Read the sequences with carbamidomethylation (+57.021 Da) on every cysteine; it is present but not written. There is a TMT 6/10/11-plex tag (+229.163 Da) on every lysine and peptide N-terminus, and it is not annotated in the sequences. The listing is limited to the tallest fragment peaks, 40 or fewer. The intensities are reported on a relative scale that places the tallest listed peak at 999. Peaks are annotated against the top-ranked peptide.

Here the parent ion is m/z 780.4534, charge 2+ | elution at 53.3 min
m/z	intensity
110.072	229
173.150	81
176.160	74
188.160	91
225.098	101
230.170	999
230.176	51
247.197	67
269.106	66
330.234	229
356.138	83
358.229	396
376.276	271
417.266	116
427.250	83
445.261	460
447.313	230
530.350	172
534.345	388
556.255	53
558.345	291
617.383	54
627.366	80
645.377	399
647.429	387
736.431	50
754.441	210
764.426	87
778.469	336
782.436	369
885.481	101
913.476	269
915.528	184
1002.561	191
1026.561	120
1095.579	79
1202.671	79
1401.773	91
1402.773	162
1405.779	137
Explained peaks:
- 376.276: y1 +K
- 447.313: y2 +A
- 534.345: y3 +S
- 647.429: y4 +L
- 778.469: y5 +M
- 915.528: y6 +H
- 1002.561: y7 +S
- 1202.671: y9 +SL
- 358.229: b1 +Q
- 445.261: b2 +S
- 558.345: b3 +L
- 645.377: b4 +S
- 782.436: b5 +H
- 913.476: b6 +M
- 1026.561: b7 +L
- 427.250: b2-H2O
- 627.366: b4-H2O
- 764.426: b5-H2O
- 1095.579: b8-H2O
- 330.234: a1
- 417.266: a2
- 530.350: a3
- 617.383: a4
- 754.441: a5
- 885.481: a6
- 225.098: internal-SH
- 269.106: internal-HM
- 356.138: internal-SHM
- 110.072: imm. H
- 230.170: cleaved tag
Matches: {"QSLSHMLSAK": 0.99}
Mods: only the fixed ones; Calculated mass: 1558.8907 Da; Cleavages seen: 9 of 9; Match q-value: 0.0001; From protein: Coatomer subunit beta (COPB1, P53618); Position in protein: 637-646; Residues whose order the peaks leave open: none

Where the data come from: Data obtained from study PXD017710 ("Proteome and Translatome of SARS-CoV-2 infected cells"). The sample analysed here came from Homo sapiens. Sample details: run type: fraction series; material: cells; fraction: 8. Proteins were subjected to digestion with trypsin. Spectra were recorded on Q Exactive HF using HCD fragmentation.